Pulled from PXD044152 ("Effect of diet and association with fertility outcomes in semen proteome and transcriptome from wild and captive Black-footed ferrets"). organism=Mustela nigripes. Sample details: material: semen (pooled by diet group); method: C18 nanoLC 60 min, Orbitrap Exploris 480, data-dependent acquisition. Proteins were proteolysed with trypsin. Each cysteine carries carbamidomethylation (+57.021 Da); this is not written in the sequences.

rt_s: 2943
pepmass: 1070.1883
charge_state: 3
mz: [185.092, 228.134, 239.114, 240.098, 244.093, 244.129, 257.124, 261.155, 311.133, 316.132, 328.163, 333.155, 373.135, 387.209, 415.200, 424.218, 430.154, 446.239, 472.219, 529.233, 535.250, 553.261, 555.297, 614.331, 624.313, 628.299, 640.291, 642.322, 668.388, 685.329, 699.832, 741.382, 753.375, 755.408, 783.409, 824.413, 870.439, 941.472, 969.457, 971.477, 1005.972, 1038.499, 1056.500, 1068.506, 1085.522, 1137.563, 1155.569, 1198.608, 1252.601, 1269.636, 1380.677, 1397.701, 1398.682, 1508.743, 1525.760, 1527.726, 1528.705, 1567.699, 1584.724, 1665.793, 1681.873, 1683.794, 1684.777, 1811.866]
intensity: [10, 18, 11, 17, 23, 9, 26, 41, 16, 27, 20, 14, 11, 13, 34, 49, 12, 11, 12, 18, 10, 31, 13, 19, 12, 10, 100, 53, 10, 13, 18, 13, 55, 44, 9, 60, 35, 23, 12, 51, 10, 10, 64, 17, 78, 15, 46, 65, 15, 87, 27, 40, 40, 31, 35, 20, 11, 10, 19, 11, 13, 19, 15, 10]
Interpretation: SPMVGGLLDADVNEEGVQQALNFALSEYNK
P(correct): 99%
Precursor mass error: +1.1 ppm; Matched intensity: 77%; Bond coverage: 22 of 29; Observed mass: 3207.543 Da; Order not fixed by the main ion series: S1-P2, G6-L7, N13-G16, Q19-A20, N29-K30
Peaks accounted for:
y2+ +NK 261.155
y3+ +Y 424.218
y4+ +E 553.261
y5+ +S 640.291
y6+ +L 753.375
y7+ +A 824.413
y8+ +F 971.477
y9+ +N 1085.522
y10+ +L 1198.608
y12+ +QA 1397.701
y13+ +Q 1525.760
b2+ +SP 185.092
b3+ +M 316.132
b4+ +V 415.200
b5+ +G 472.219
b7+ +GL 642.322
b8+ +L 755.408
b9+ +D 870.439
b10+ +A 941.472
b11+ +D 1056.500
b12+ +V 1155.569
b16+ 1584.724
b17+ +V 1683.794
y2-NH3+ 244.129
y4-H2O+ 535.250
y9-NH3+ 1068.506
y12-NH3+ 1380.677
y13-NH3+ 1508.743
b7-H2O+ 624.313
b11-H2O+ 1038.499
b12-H2O+ 1137.563
b16-NH3+ 1567.699
b17-H2O+ 1665.793
a7+ 614.331
int(VQ) 228.134
int(NE) 244.093
int(QQ) 257.124
int(QQA) 328.163
int(NFA) 333.155
int(NEE) 373.135
int(NEEG) 430.154
int(ALNF) 446.239
int(PMVGGL) 555.297